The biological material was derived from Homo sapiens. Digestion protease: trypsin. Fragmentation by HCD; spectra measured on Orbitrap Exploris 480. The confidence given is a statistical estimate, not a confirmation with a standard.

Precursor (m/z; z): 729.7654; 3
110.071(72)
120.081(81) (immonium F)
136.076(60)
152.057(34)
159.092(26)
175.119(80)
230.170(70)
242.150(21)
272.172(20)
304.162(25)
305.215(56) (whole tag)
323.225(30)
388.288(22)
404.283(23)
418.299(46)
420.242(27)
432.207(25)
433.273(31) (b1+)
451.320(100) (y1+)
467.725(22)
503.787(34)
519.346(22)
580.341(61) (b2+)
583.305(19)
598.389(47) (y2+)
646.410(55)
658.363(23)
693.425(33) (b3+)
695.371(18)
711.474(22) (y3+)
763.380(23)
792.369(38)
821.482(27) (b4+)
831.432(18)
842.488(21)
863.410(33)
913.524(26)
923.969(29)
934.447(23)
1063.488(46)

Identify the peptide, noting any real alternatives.
(tmtpro)-QFLQNATQLQLFK(tmtpro) [secure, 99%]
Apparently also in the isolation window: (tmtpro)-NEEDAAELVALAQAVNAR, charge 3, m/z 730.06; its peaks: 175.12 [y1+], 658.36 [y6+], 792.37 [b4+], 842.49 [y8+], 863.41 [b5+], 913.52 [y9+], 934.45 [b6+], 1063.49 [b7+]